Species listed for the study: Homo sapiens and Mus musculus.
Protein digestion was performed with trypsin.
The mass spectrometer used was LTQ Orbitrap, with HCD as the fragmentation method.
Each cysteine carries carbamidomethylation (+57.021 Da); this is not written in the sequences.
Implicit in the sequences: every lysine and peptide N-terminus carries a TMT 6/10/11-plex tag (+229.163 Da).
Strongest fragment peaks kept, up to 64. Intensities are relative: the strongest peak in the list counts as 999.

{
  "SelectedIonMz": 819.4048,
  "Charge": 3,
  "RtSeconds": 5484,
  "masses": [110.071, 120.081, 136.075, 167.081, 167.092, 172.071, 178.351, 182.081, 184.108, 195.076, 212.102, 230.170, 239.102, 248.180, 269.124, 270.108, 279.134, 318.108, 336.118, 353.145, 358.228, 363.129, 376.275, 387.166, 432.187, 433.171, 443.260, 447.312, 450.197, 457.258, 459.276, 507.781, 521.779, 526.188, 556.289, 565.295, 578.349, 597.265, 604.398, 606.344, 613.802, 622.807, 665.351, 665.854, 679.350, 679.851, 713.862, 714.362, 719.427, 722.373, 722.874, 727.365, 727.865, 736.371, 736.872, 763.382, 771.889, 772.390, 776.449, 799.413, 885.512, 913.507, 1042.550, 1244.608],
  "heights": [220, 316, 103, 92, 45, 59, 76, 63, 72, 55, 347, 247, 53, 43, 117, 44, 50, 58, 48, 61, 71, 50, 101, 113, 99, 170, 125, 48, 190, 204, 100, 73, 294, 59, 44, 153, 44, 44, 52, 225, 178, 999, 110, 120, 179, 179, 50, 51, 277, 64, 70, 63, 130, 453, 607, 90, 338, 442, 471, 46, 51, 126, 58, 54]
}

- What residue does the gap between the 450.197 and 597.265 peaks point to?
  It works out to 147.068, which fits phenylalanine (F) (residue mass 147.068).

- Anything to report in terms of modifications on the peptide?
  None to report.

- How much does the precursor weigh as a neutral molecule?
  Evaluating 3 × (m/z − 1.00728) gives 2455.193 Da.

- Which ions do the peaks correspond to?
  y1+ at 182.081; y2+ at 239.102; y3+ at 353.145; y4+ at 450.197; y5+ at 597.265; b1+ at 358.228; b2+ at 459.276; b3+ at 606.344; b4+ at 719.427; b5+ at 776.449; b6+ at 913.507; b6++ at 457.258; b7+ at 1042.550; b7++ at 521.779; b8++ at 565.295; b9+ at 1244.608; b9++ at 622.807; b10++ at 679.350; b11++ at 736.371; b12++ at 771.889; y3-NH3+ at 336.118; y4-H2O+ at 432.187; y4-NH3+ at 433.171; b8-H2O++ at 556.289; b9-H2O++ at 613.802; b11-H2O++ at 727.365; b11-NH3++ at 727.865; b12-NH3++ at 763.382; a3+ at 578.349; a6+ at 885.512; int(NG) at 172.071; int(PN-CO) at 184.108; int(PN) at 212.102; int(PNG) at 269.124; Imm-H at 110.071; Imm-F at 120.081; Imm-Y at 136.075; tag ion at 230.170; b10++ isotope at 679.851; b11++ isotope at 736.872; b12++ isotope at 772.390

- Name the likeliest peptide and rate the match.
  #1 QTFIGHESDINAVAFFPNGY, 99%

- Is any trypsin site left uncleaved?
  None.

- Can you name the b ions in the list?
  b1, b2, b3, b4, b5, b6, b7, b8, b9, b10, b11 and b12.

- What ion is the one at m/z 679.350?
  m/z 679.350 is labelled b10++, which refers to the first 10 residues (QTFIGHESDI), charge 2+.